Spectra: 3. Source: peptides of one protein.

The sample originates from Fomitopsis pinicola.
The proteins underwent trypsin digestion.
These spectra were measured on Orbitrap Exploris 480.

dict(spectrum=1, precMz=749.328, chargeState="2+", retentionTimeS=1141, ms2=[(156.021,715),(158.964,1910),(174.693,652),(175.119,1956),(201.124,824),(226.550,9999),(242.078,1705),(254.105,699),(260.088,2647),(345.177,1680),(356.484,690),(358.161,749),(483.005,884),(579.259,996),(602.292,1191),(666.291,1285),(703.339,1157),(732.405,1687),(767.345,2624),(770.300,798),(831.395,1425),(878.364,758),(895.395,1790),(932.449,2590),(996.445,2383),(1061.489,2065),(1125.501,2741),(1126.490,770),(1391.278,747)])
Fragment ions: 175.119 = y1 | 579.259 = y5 | 666.291 = y6 | 767.345 = y7 | 895.395 = y8 | 996.445 = y9 | 1125.501 = y10 | 260.088 = b3 | 1061.489 = b11 | 602.292 = y6-CH4SO | 703.339 = y7-CH4SO | 831.395 = y8-CH4SO | 878.364 = y8-NH3 | 932.449 = y9-CH4SO | 242.078 = b3-H2O | 358.161 = int DIE
Candidate peptides:
* GSDIETQTSAAM[Oxidation]DR (99%)

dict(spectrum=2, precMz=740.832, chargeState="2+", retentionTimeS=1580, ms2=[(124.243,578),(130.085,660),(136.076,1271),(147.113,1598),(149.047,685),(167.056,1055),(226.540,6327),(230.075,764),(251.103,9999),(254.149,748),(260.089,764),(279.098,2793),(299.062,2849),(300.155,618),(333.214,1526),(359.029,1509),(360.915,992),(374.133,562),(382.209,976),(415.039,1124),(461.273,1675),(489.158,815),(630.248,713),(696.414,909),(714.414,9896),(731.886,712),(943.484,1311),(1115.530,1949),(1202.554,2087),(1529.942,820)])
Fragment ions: 147.113 = y1 | 333.214 = y3 | 461.273 = y4 | 714.414 = y7 | 943.484 = y9 | 1115.530 = y11 | 1202.554 = y12 | 279.098 = b2 | 130.085 = y1-NH3 | 251.103 = a2 | 230.075 = int DN | 254.149 = int PGV | 260.089 = int SGD | 374.133 = int SGDN | 382.209 = int PGVQ | 136.076 = imm(Y)
Candidate peptides:
* DYSGDNDPGVQSVK (99%)

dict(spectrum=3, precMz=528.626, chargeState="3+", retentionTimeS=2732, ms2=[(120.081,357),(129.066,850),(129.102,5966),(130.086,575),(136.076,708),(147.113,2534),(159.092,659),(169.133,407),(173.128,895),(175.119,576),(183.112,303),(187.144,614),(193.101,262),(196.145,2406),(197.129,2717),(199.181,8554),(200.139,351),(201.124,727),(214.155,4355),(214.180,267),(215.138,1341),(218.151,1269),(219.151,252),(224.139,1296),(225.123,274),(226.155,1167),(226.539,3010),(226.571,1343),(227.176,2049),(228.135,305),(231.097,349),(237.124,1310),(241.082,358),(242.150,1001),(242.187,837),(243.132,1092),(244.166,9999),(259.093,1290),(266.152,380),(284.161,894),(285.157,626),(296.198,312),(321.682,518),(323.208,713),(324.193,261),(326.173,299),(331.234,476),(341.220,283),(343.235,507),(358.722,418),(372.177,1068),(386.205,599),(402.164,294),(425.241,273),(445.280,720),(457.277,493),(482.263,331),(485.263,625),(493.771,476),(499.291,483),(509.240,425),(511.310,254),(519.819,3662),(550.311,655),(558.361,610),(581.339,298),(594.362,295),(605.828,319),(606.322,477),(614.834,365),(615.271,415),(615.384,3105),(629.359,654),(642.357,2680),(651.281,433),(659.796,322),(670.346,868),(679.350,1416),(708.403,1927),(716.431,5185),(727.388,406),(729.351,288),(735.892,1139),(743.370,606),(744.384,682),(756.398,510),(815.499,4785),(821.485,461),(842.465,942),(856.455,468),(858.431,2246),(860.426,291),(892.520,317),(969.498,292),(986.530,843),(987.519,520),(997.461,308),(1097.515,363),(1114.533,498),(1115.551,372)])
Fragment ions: 147.113 = y1 | 244.166 = y2 | 343.235 = y3 | 457.277 = y4 | 629.359 = y6 | 744.384 = y7 | 858.431 = y8 | 986.530 = y9 | 493.771 = y9^2+ | 550.311 = y10^2+ | 614.834 = y11^2+ | 679.350 = y12^2+ | 735.892 = y13^2+ | 227.176 = b2 | 485.263 = b4 | 129.102 = y1-H2O | 130.086 = y1-NH3 | 226.155 = y2-H2O | 969.498 = y9-NH3 | 605.828 = y11-H2O^2+ | 606.322 = y11-NH3^2+ | 670.346 = y12-H2O^2+ | 727.388 = y13-NH3^2+ | 199.181 = a2 | 285.157 = int ANV | 372.177 = int LEE | 386.205 = int TANV | 402.164 = int NDTA
Candidate peptides:
* LLEELKNDTANVPK (99%)
Probably co-isolated: QIVTGLNIAK (2+, m/z 528.82): 218.151 = y2 | 242.150 = b2 | 331.234 = y3 | 341.220 = b3 | 445.280 = y4 | 499.291 = b5 | 558.361 = y5 | 615.384 = y6 | 716.431 = y7 | 815.499 = y8

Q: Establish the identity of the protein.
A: Transaldolase (FOMPIDRAFT_1025945, S8F8Q4, Fomitopsis schrenkii).

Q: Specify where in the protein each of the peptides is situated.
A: GSDIETQTSAAMDR (64-77), DYSGDNDPGVQSVK (196-209), LLEELKNDTANVPK (250-263).

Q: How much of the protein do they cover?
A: Residues covered: 42; residues in the protein: 326; coverage: 13%.